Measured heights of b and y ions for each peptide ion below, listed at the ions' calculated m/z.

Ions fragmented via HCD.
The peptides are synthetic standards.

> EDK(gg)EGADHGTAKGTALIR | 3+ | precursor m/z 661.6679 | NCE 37
175.119 35 "y1"
401.287 10 "y3"
472.324 11 "y4"
562.830 50 "y11++"
573.372 13 "y5"
620.344 8 "y12++"
630.393 100 "y6"
684.373 83 "y14++"
748.894 48 "y15++"
758.488 38 "y7"
829.525 42 "y8"
930.573 28 "y9"
987.595 69 "y10"
1124.653 10 "y11"

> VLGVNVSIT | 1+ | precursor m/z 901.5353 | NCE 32
213.160 34 "b2"
233.150 5 "y2"
270.181 78 "b3"
320.182 8 "y3"
369.250 32 "b4"
483.293 100 "b5"
533.293 4 "y5"
582.361 52 "b6"
669.393 17 "b7"
782.477 5 "b8"

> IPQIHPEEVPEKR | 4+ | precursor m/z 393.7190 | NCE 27
175.119 12 "y1"
211.144 3 "b2"
265.158 24 "y4++"
303.214 18 "y2"
314.692 6 "y5++"
328.510 20 "y8+++"
339.203 8 "b3"
374.196 1 "y9+++"
379.214 6 "y6++"
432.257 4 "y3"
443.735 3 "y7++"
454.577 1 "y11+++"
486.928 100 "y12+++"
492.261 41 "y8++"
529.309 51 "y4"
560.791 10 "y9++"
617.333 9 "y10++"
628.378 5 "y5"
681.362 11 "y11++"
757.420 13 "y6"
886.463 4 "y7"
983.516 12 "y8"

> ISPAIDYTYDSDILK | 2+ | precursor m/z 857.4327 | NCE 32
147.113 17 "y1"
201.123 15 "b2"
260.197 18 "y2"
298.176 2 "b3"
369.213 30 "b4"
373.281 13 "y3"
482.297 6 "b5"
488.308 7 "y4"
575.340 29 "y5"
690.367 19 "y6"
757.375 57 "y13++"
800.891 7 "y14++"
853.430 35 "y7"
954.478 53 "y8"
1024.499 1 "b9"
1117.541 49 "y9"
1232.568 100 "y10"
1341.584 1 "b12"
1345.652 51 "y11"
1416.689 28 "y12"
1513.742 13 "y13"
1600.774 2 "y14"

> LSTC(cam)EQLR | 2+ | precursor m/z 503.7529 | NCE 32
175.119 20 "y1"
201.123 24 "b2"
288.203 11 "y2"
353.171 18 "y5++"
403.695 16 "y6++"
416.262 22 "y3"
447.211 1 "y7++"
545.304 56 "y4"
705.335 73 "y5"
719.303 1 "b6"
806.383 100 "y6"
893.415 100 "y7"

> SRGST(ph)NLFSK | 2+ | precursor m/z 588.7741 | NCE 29
147.113 46 "y1"
234.145 100 "y2"
244.140 10 "b2"
381.213 46 "y3"
388.194 3 "b4"
398.671 5 "b7++"
494.297 8 "y4"
515.721 4 "b9++"
569.208 4 "b5"
608.340 24 "y5"
683.251 19 "b6"
796.335 47 "b7"
943.403 39 "b8"
1030.435 6 "b9"

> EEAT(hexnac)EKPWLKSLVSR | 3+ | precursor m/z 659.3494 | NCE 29
175.119 5 "y1"
259.092 6 "b2"
543.327 16 "y9++"
561.336 22 "y5"
607.374 22 "y10++"
689.430 16 "y6"
1085.647 100 "y9"
1213.742 13 "y10"

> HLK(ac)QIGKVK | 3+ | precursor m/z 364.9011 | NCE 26
147.113 12 "y1"
211.132 9 "b3++"
216.152 5 "y4++"
246.181 21 "y2"
251.150 26 "b2"
272.694 5 "y5++"
275.161 23 "b4++"
331.703 1 "b5++"
374.276 6 "y3"
421.256 36 "b3"
421.777 6 "y7++"
431.298 100 "y4"
473.795 6 "b8++"
478.319 7 "y8++"
544.382 27 "y5"
549.314 55 "b4"
662.398 4 "b5"
672.440 3 "y6"
719.420 5 "b6"

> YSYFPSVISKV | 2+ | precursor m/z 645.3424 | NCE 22
246.181 5 "y2"
251.103 27 "b2"
333.213 11 "y3"
365.229 5 "y7++"
414.166 24 "b3"
446.297 7 "y4"
520.295 16 "y9++"
561.234 18 "b4"
729.451 100 "y7"
876.519 47 "y8"
957.472 5 "b8"
1039.582 40 "y9"
1126.614 16 "y10"